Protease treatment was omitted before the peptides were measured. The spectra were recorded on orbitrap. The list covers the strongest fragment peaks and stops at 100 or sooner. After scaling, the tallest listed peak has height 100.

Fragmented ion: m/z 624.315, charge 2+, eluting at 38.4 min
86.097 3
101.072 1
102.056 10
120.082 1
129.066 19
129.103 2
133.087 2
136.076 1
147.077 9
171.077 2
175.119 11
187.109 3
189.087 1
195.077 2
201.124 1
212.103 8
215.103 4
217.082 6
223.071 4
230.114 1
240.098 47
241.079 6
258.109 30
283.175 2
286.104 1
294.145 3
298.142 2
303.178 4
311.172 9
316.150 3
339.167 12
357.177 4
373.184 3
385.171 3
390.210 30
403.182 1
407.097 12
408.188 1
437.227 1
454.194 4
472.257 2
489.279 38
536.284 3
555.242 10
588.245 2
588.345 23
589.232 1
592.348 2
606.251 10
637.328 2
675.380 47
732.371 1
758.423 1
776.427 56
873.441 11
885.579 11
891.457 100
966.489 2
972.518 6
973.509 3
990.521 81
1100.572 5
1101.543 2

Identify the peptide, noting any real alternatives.
EQVDTSVVSQR
Posterior probability: 0.99
Other possibilities: none

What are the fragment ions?
101.072 -> immonium Q, 102.056 -> a1, 171.077 -> internal TS-H2O, 175.119 -> y1, 187.109 -> internal SV, 189.087 -> internal TS, 215.103 -> internal VD, 217.082 -> internal DT, 230.114 -> a2, 240.098 -> b2-H2O, 241.079 -> b2-NH3, 258.109 -> b2, 298.142 -> internal VDT-H2O, 303.178 -> y2, 316.150 -> internal VDT, 339.167 -> b3-H2O, 357.177 -> b3, 373.184 -> y3-NH3, 390.210 -> y3, 403.182 -> internal VDTS, 437.227 -> y8-H2O++, 454.194 -> b4-H2O, 472.257 -> y4-NH3, 489.279 -> y4, 555.242 -> b5-H2O, 588.345 -> y5, 675.380 -> y6, 758.423 -> y7-H2O, 776.427 -> y7, 873.441 -> y8-H2O, 891.457 -> y8, 972.518 -> y9-H2O, 990.521 -> y9, 1100.572 -> y10-H2O

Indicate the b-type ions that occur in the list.
b2 and b3.

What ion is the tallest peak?
The signal at m/z 891.457 is annotated y8: the last 8 residues (DTSVVSQR), charge 1+.

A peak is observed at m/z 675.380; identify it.
Assignment for m/z 675.380: y6, i.e. the last 6 residues (SVVSQR), charge 1+.

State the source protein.
Non-homologous end-joining factor 1 (NHEJ1, Q9H9Q4), residues 47 to 57.